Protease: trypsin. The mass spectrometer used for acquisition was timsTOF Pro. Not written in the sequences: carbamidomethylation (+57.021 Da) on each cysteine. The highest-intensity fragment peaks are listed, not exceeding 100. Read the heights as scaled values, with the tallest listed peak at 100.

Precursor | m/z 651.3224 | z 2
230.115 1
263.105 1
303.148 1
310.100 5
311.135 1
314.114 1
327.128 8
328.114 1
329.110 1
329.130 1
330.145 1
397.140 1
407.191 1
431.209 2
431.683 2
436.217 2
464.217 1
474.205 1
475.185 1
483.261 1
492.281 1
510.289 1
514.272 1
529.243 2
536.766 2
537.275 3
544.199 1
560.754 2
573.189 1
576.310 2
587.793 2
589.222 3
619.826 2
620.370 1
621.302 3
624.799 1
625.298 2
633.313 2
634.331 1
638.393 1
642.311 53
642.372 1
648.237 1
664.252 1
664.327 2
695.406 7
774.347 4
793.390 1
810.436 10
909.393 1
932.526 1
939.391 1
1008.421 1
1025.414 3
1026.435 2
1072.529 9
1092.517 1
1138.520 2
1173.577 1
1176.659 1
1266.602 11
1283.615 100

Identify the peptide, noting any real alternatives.
QTDFDGKYSIK 0.99

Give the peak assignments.
m/z 230.115: b2
m/z 327.128: b3-H2O
m/z 328.114: b3-NH3
m/z 436.217: int(GKYS)
m/z 464.217: int(DGKY)
m/z 474.205: b4-H2O
m/z 475.185: b4-NH3
m/z 492.281: y4-H2O
m/z 510.289: y4
m/z 536.766: y9++
m/z 589.222: b5-H2O
m/z 620.370: y5-H2O
m/z 638.393: y5
m/z 642.311: precursor-H2O++
m/z 664.252: b6
m/z 695.406: y6
m/z 774.347: b7-H2O
m/z 810.436: y7
m/z 1025.414: b9-NH3
m/z 1072.529: y9
m/z 1138.520: b10-NH3
m/z 1173.577: y10